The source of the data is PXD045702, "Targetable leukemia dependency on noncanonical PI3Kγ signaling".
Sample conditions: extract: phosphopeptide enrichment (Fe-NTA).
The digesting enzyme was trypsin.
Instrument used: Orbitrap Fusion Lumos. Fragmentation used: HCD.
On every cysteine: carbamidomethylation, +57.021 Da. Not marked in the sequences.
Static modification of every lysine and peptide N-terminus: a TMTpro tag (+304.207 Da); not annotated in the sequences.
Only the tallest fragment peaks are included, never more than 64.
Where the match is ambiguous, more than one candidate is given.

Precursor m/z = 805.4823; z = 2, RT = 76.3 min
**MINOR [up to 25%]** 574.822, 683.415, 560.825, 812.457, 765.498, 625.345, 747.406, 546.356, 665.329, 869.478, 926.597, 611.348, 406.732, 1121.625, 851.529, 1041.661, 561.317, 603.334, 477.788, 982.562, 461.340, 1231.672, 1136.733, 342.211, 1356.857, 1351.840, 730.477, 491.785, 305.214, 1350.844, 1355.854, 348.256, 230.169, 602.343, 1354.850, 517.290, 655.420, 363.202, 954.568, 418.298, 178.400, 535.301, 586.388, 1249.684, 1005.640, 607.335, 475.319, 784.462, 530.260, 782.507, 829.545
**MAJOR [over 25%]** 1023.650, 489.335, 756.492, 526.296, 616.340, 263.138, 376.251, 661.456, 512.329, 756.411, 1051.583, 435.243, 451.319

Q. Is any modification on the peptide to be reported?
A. Yes, this peptide carries phosphorylation on S6.

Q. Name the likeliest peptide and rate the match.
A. {"ALPPVS(+79.97)PLK": "almost certain, 99%"}

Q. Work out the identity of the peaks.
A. 451.319 (y1); 661.456 (y3); 1121.625 (y7); 561.317 (y7^2); 376.251 (b1); 489.335 (b2); 586.388 (b3); 782.507 (b5); 730.477 (y4-H3PO4); 829.545 (y5-H3PO4); 926.597 (y6-H3PO4); 1023.650 (y7-H3PO4); 512.329 (y7-H3PO4^2); 1136.733 (y8-H3PO4); 851.529 (b6-H3PO4); 348.256 (a1); 461.340 (a2); 756.492 (precursor-H3PO4^2); 305.214 (whole tag)

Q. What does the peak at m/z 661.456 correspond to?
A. It is y3 at m/z 661.456: the last 3 residues (PLK), charge 1+.

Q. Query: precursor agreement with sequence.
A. By calculation the m/z is 805.4823, which means an error of 0.0 ppm.

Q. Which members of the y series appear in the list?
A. y1, y3 and y7.